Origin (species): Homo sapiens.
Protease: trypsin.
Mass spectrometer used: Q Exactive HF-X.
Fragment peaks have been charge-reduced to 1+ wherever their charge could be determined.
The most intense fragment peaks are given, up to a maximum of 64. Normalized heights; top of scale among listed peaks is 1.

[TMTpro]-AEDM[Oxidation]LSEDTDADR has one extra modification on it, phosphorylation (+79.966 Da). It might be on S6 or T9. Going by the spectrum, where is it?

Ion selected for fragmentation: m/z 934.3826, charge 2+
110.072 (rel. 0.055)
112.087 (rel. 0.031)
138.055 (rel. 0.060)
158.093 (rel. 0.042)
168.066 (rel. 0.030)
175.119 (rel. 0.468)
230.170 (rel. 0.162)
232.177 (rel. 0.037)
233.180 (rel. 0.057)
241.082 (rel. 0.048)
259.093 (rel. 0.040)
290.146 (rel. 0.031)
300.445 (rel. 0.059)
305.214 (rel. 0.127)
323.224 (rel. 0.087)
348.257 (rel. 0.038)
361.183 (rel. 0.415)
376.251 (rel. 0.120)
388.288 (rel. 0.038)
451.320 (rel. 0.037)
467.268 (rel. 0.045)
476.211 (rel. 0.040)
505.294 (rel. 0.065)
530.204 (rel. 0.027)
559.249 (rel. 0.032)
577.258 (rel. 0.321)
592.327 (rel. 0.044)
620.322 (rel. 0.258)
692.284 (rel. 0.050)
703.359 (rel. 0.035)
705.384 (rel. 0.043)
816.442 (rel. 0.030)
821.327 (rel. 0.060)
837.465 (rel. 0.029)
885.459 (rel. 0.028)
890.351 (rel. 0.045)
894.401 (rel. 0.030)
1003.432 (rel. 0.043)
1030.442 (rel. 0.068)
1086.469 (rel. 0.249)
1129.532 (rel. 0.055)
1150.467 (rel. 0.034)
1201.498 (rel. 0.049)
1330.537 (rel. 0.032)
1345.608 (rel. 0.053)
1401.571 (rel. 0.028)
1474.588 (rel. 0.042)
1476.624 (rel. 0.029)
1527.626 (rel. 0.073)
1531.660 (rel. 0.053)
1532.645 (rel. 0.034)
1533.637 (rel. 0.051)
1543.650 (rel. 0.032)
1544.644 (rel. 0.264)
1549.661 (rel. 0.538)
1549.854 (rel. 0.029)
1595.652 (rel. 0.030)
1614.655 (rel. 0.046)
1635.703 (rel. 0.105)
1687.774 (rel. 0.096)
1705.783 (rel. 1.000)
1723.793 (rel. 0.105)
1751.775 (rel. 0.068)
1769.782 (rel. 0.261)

Localization to S6 is in line with y5 at 577.258, y6 at 692.284 and y7 at 821.327; localization to T9 is not. [TMTpro]-AEDM[Oxidation]LS[Phospho]EDTDADR, modified at S6.

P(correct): 0.99
Assigned peaks: y1 175.119 | y2 290.146 | y3 361.183 | y4 476.211 | y5 577.258 | y6 692.284 | y7 821.327 | b1 376.251 | b2 505.294 | b3 620.322 | y1-NH3 158.093 | y5-H2O 559.249 | y8-H3PO4 890.351 | y9-H3PO4 1003.432 | y10-H3PO4 1150.467 | b4-CH4SO 703.359 | b5-CH4SO 816.442 | a1 348.257 | a3 592.327 | imm(R-NH3) 112.087 | intact tag 305.214